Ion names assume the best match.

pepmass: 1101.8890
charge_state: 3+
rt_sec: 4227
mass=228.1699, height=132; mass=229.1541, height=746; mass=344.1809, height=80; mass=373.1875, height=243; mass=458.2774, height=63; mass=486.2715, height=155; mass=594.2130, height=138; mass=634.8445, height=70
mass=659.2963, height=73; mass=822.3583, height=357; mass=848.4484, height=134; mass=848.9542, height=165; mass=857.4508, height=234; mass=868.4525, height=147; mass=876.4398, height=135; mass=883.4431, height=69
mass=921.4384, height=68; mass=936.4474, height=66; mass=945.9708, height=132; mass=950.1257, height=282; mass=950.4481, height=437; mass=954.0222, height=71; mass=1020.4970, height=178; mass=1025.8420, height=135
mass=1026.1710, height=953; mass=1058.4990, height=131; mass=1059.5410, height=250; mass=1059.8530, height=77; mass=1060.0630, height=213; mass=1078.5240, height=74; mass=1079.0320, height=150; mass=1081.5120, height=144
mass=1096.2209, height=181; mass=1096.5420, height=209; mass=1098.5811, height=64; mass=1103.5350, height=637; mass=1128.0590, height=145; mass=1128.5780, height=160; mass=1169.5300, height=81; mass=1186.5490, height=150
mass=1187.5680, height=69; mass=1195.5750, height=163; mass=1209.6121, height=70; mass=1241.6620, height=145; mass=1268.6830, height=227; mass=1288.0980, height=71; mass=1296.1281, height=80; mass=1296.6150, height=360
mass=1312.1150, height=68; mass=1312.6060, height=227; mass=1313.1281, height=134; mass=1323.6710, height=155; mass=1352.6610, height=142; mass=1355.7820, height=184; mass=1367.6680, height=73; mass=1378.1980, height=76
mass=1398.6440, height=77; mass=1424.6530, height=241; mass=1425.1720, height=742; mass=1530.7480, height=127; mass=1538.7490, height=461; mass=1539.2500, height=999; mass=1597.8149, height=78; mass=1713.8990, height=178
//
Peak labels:
229.15: y2
344.18: y3
659.30: y7
822.36: y8
921.44: y9
1058.50: y10
1186.55: y11
1398.64: y13
1296.13: y23^2
1352.66: y24^2
1538.75: y27^2
1026.17: y27^3
228.17: b2
458.28: b8^2
848.45: b14^2
1059.54: b18^2
1241.66: b21^2
1169.53: y11-NH3
1096.22: parent-NH3^3
373.19: internal-PQF
486.27: internal-PQFI
848.95: b14^2 iso1
1539.25: y27^2 iso1
Matches:
1. KVPQFITTFAQYDRPLPDQHVYGSGNDPL - 90%
Modified residues: none
Formula: C151H223N39O45
Explained intensity: 45%
Backbone bonds with an ion: 13 of 28
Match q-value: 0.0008
Protein match: Phycobiliprotein ApcE (apcE, Q55544)
Location: 426-454
Organism: Synechocystis sp.

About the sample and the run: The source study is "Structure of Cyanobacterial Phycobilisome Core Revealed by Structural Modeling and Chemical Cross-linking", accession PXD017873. organism=Synechocystis sp. PCC 6803 substr. GT-S. Sample conditions: treatment: BS3 chemical cross-linking. The protein sample was treated with trypsin for digestion. The data come from Q Exactive HF.